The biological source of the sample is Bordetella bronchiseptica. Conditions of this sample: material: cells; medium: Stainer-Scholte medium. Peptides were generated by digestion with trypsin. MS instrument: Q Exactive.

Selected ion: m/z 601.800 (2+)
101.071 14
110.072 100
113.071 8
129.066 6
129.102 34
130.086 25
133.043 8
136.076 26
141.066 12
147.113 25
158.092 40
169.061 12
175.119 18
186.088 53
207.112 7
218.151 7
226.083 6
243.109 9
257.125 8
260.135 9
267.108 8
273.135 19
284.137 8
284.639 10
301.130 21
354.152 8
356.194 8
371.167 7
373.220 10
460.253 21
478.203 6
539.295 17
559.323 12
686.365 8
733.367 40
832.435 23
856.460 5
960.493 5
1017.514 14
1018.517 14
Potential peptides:
1) NAGQVC[Propionamide]VSPTR, 90%
Formula: C48H83N17O17S
Theoretical neutral mass: 1201.5874 Da
Share of listed intensity explained: 46%
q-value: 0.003
Protein match: Aldehyde dehydrogenase (NAD) family protein (L490_4892, A0ABR4RFT1)
Protein positions: 278-288
Organism: Bordetella bronchiseptica
Measured neutral mass: 1201.585 Da
Fragment ions:
101.071 14 immonium Q
110.072 100 none
113.071 8 none
129.066 6 internal AG
129.102 34 none
130.086 25 none
133.043 8 none
136.076 26 none
141.066 12 none
147.113 25 none
158.092 40 a2
169.061 12 b2-NH3
175.119 18 y1
186.088 53 b2
207.112 7 none
218.151 7 none
226.083 6 b3-NH3
243.109 9 b3
257.125 8 internal AGQ
260.135 9 none
267.108 8 none
273.135 19 none
284.137 8 none
284.639 10 none
301.130 21 none
354.152 8 none
356.194 8 y3-NH3
371.167 7 b4
373.220 10 y3
460.253 21 y4
478.203 6 none
539.295 17 none
559.323 12 y5
686.365 8 none
733.367 40 y6
832.435 23 y7
856.460 5 none
960.493 5 y8
1017.514 14 y9
1018.517 14 y9+i